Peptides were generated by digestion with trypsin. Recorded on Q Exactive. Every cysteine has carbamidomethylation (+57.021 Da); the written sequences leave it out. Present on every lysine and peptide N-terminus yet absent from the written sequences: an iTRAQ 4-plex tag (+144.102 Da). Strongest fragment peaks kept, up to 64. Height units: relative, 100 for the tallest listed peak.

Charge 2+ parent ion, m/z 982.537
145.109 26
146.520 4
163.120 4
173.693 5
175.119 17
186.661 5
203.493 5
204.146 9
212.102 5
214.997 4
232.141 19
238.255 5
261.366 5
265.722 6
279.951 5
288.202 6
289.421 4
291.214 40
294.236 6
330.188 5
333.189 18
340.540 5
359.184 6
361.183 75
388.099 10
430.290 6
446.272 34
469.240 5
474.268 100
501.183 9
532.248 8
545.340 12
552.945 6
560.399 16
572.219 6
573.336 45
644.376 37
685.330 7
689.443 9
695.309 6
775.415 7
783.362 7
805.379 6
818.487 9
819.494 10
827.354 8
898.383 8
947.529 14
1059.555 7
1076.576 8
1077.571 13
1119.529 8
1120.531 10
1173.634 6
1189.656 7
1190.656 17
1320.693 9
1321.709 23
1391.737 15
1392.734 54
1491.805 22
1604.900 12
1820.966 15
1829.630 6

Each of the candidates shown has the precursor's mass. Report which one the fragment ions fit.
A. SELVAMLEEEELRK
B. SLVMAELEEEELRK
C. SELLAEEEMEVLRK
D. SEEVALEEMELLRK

It is A, SELVAMLEEEELRK. Tally of matched b and y ions: 15 for A, 9 for B, 5 for C and 4 for D.

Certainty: near certain, 99%
What each peak is: 474.268 b(3) | 361.183 b(2) | 573.336 b(4) | 291.214 y(1) | 644.376 b(5) | 446.272 a(3) | 145.109 whole tag | 232.141 b(1) | 333.189 a(2) | 560.399 y(3) | 1391.737 y(10) | 947.529 y(6) | 545.340 a(4) | 689.443 y(4) | 1320.693 y(9) | 204.146 a(1) | 818.487 y(5) | 1076.576 y(7) | 1189.656 y(8) | 1059.555 y(7)-17 | 775.415 b(6) | 430.290 y(2)-17